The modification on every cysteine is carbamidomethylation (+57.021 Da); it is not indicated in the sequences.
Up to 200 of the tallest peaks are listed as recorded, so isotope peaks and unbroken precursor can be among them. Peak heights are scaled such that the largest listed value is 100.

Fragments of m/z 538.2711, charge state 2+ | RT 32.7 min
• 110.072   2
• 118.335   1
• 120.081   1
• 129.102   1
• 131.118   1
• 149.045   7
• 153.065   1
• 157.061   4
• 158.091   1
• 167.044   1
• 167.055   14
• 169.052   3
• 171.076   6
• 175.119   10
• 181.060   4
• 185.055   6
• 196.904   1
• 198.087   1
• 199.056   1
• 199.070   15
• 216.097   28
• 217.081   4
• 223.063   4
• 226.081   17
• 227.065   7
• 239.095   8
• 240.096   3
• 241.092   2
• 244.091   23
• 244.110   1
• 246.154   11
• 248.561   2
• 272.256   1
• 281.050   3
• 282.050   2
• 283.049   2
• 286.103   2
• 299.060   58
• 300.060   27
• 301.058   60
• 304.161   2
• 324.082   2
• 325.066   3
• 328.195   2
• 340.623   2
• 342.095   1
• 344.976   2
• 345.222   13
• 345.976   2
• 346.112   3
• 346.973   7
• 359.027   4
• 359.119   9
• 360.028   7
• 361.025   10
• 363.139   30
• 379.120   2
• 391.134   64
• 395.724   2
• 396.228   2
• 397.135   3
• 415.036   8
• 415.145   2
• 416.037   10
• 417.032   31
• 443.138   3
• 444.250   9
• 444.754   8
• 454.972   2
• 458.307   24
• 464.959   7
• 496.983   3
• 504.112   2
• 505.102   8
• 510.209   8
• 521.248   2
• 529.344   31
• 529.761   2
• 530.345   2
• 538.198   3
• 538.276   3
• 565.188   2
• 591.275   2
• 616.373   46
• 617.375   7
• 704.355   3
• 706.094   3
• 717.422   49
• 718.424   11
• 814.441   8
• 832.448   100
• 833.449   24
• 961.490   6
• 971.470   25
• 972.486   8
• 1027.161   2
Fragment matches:
- 175.119: y1 +R
- 246.154: y2 +A
- 345.222: y3 +V
- 458.307: y4 +L
- 529.344: y5 +A
- 616.373: y6 +S
- 717.422: y7 +T
- 832.448: y8 +D
- 961.490: y9 +E
- 244.091: b2 +NE
- 359.119: b3 +D
- 158.091: y1-17
- 328.195: y3-17
- 814.441: y8-18
- 226.081: b2-18
- 227.065: b2-17
- 342.095: b3-17
- 443.138: b4-17
- 216.097: a2
- 529.761: precursor-17^2+
- 199.070: internal DT-18
- 217.081: internal DT
- 530.345: y5 iso1
- 617.375: y6 iso1
- 718.424: y7 iso1
- 833.449: y8 iso1
Leading candidate: NEDTSALVAR - 0.99
PTMs: none
Molecular formula: C43H74N14O18
Precursor error: -2.7 ppm
Observed mass: 1074.528 Da
Order not shown by the fragments: none

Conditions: Organism(s): Homo sapiens. Acquired with HCD fragmentation.